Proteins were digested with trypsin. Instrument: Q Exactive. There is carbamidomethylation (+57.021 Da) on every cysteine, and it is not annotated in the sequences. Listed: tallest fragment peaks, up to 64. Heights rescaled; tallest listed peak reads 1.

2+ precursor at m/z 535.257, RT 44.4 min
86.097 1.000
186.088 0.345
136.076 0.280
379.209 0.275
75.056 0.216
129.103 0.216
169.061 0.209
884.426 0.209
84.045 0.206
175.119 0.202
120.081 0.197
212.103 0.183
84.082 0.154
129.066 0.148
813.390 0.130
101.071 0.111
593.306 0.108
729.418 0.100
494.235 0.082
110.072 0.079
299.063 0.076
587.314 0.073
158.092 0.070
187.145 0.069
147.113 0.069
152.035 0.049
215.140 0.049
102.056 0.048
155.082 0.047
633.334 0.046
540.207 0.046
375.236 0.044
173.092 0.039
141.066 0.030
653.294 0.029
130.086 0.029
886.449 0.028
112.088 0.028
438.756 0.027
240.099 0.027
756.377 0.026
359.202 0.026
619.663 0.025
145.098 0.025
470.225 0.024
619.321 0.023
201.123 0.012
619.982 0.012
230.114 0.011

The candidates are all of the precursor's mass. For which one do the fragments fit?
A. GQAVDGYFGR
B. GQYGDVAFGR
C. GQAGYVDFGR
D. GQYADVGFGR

GQAGYVDFGR (C).

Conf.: confident, 99%
Matched peaks:
84.045 immonium Q-NH3
101.071 immonium Q
112.088 immonium R-NH3
120.081 immonium F
136.076 immonium Y
158.092 a2
169.061 b2-NH3
175.119 y1
186.088 b2
240.099 b3-NH3
379.209 y3
494.235 y4
593.306 y5
813.390 y7
884.426 y8